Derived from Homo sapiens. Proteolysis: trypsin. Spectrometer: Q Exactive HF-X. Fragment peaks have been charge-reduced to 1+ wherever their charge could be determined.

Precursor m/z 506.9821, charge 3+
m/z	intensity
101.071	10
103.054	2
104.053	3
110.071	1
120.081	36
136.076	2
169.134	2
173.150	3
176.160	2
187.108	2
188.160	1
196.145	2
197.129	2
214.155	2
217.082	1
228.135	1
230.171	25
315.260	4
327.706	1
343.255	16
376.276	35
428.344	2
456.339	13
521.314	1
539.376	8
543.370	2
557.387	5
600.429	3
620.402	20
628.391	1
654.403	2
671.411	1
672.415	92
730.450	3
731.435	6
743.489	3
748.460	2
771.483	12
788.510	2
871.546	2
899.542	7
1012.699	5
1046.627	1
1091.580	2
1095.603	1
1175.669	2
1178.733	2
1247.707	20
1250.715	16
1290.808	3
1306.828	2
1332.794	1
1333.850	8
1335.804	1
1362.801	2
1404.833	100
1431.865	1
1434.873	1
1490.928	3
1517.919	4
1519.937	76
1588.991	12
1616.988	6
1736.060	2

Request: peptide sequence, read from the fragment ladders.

For the precursor at m/z 506.9821 in charge state 3+, the neutral mass is 1517.924 Da.

y series, C-terminal residue first, counted from water plus a proton (19.018):
y1 376.276: +357.258 = K(+229.16)
y3 620.402: +244.126 = possibly F + P, or L/I + M (order not shown)
y4 748.460: +128.058 = Q
The last y ion falls 770.47 short of MH+, which corresponds to a gap, left open

The b series goes from the N-terminus, and its starting value is a proton (1.007):
b1 343.255: +342.248 = L/I with the terminal +229.16
b2 456.339: +113.084 = L/I
b3 557.387: +101.048 = T
b4 672.415: +115.028 = D
b5 771.483: +99.068 = V
b6 899.542: +128.059 = Q
Last b ion to whole peptide (MH+, less water): 601.38 = a gap, left open

Combined: [+229.1629]-LLTDVQ<244.126>K[+229.1629]. These steps give only the mass of each gap. Leu and Ile weigh the same, so both are written L.

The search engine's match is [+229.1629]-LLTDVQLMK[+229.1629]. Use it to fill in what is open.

Gap 244.126 -> LM (244.125)
Total: 1517.926 Da calculated, 1517.924 Da from the precursor.

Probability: 0.99
Peak labels:
- 101.071: imm. Q
- 104.053: imm. M
- 230.171: tag ion
- 315.260: a1+
- 343.255: b1+
- 376.276: y1+
- 428.344: a2+
- 456.339: b2+
- 539.376: b3-H2O+
- 557.387: b3+
- 620.402: y3+
- 654.403: b4-H2O+
- 672.415: b4+
- 730.450: y4-H2O+
- 731.435: y4-NH3+
- 743.489: a5+
- 748.460: y4+
- 771.483: b5+
- 871.546: a6+
- 899.542: b6+